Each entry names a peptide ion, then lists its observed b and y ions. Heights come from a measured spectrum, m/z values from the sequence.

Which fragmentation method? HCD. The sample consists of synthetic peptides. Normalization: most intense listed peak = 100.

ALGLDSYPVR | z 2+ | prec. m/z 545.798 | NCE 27
175.119 [3] y(1)+
185.128 [30] b(2)+
242.150 [26] b(3)+
274.187 [1] y(2)+
355.234 [4] b(4)+
371.240 [17] y(3)+
425.227 [1] y(7)++
453.738 [1] y(8)++
470.261 [3] b(5)+
510.280 [7] y(9)++
534.303 [10] y(4)+
557.293 [1] b(6)+
621.336 [27] y(5)+
736.362 [61] y(6)+
849.446 [12] y(7)+
906.468 [100] y(8)+
1019.552 [1] y(9)+

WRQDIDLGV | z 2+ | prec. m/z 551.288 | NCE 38
118.086 [20] y(1)+
175.108 [25] y(2)+
293.640 [3] b(4)++
343.188 [6] b(2)+
407.696 [2] b(6)++
471.246 [3] b(3)+
586.273 [35] b(4)+
699.357 [6] b(5)+
814.384 [100] b(6)+
927.468 [4] b(7)+
984.490 [10] b(8)+

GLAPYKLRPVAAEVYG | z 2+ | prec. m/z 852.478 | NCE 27
171.113 [23] b(2)+
239.103 [28] y(2)+
242.150 [14] b(3)+
338.171 [5] y(3)+
339.203 [3] b(4)+
467.214 [1] y(4)+
498.803 [4] b(9)++
502.266 [2] b(5)+
548.337 [2] b(10)++
583.856 [4] b(11)++
619.374 [8] b(12)++
683.896 [79] b(13)++
731.906 [40] y(13)++
733.430 [100] b(14)++
743.445 [4] b(7)+
767.425 [15] y(14)++
805.409 [5] y(8)+
814.962 [33] b(15)++
823.967 [2] y(15)++
899.546 [10] b(8)+
961.510 [8] y(9)+
996.599 [3] b(9)+
1074.594 [11] y(10)+
1095.667 [3] b(10)+
1166.704 [3] b(11)+
1202.689 [7] y(11)+
1237.742 [4] b(12)+
1365.753 [4] y(12)+
1366.784 [18] b(13)+
1462.805 [17] y(13)+
1465.853 [13] b(14)+
1533.842 [1] y(14)+

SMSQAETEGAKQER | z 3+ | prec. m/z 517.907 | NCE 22
175.119 [1] y(1)+
219.080 [11] b(2)+
306.112 [2] b(3)+
344.690 [1] y(6)++
432.220 [1] y(3)+
434.170 [1] b(4)+
459.736 [1] y(8)++
505.208 [1] b(5)+
524.257 [5] y(9)++
559.775 [15] y(10)++
623.805 [8] y(11)++
667.321 [100] y(12)++
688.374 [1] y(6)+
732.841 [1] y(13)++
918.464 [1] y(8)+
1118.544 [1] y(10)+

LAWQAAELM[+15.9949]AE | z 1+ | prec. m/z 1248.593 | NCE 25
366.133 [17] y(3)+
371.208 [9] b(3)+
479.217 [16] y(4)+
499.266 [19] b(4)+
570.303 [35] b(5)+
608.260 [10] y(5)+
641.341 [50] b(6)+
679.297 [19] y(6)+
750.334 [23] y(7)+
770.383 [100] b(7)+
878.392 [12] y(8)+
883.467 [72] b(8)+
1030.503 [60] b(9)+
1064.472 [22] y(9)+
1101.540 [36] b(10)+

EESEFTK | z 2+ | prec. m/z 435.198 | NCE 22
147.113 [23] y(1)+
248.160 [43] y(2)+
259.092 [7] b(2)+
306.155 [20] y(5)++
346.124 [1] b(3)+
370.677 [1] y(6)++
395.229 [70] y(3)+
524.271 [25] y(4)+
611.304 [100] y(5)+
740.346 [4] y(6)+

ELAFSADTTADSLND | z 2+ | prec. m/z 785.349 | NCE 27
134.045 [10] y(1)+
243.134 [22] b(2)+
248.088 [100] y(2)+
314.171 [32] b(3)+
361.172 [9] y(3)+
548.271 [8] b(5)+
619.309 [11] b(6)+
734.336 [13] b(7)+
835.383 [15] b(8)+
1122.495 [10] b(11)+
1209.527 [17] b(12)+

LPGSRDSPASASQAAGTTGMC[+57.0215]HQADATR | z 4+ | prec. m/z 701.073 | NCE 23
175.119 [2] y(1)+
211.144 [1] b(2)+
347.204 [6] y(3)+
357.182 [1] b(7)++
399.696 [1] y(7)++
405.709 [1] b(8)++
441.227 [5] b(9)++
462.231 [3] y(4)+
479.712 [1] y(8)++
484.743 [7] b(10)++
520.262 [14] b(11)++
533.268 [4] y(5)+
545.232 [2] y(9)++
559.247 [3] y(16)+++
563.778 [16] b(12)++
573.743 [6] y(10)++
588.258 [5] y(17)+++
624.266 [10] y(11)++
626.326 [1] b(6)+
627.807 [31] b(13)++
640.948 [1] y(19)+++
661.326 [4] y(6)+
663.326 [42] b(14)++
674.790 [12] y(12)++
696.978 [1] y(21)+++
698.844 [20] b(15)++
703.301 [81] y(13)++
713.358 [3] b(7)+
727.355 [3] b(16)++
738.820 [100] y(14)++
774.338 [89] y(15)++
777.879 [1] b(17)++
798.385 [3] y(7)+
828.403 [2] b(18)++
838.367 [21] y(16)++
864.382 [10] y(26)+++
881.448 [7] b(9)+
881.883 [21] y(17)++
896.733 [9] y(27)+++
917.402 [5] y(18)++
958.416 [3] y(8)+
960.918 [4] y(19)++
968.480 [5] b(10)+
996.437 [1] y(20)++
1039.517 [12] b(11)+
1126.549 [5] b(12)+
1146.478 [2] y(10)+
1247.526 [1] y(11)+

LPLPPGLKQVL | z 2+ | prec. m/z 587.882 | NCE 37
132.102 [8] y(1)+
211.144 [95] b(2)+
231.170 [6] y(2)+
324.228 [12] b(3)+
359.229 [2] y(3)+
377.745 [8] y(7)++
421.281 [5] b(4)+
426.271 [51] y(8)++
487.324 [8] y(4)+
575.355 [3] b(6)+
600.408 [1] y(5)+
657.429 [4] y(6)+
688.439 [4] b(7)+
754.482 [34] y(7)+
816.534 [6] b(8)+
851.535 [100] y(8)+
944.593 [3] b(9)+
964.619 [5] y(9)+
1061.672 [1] y(10)+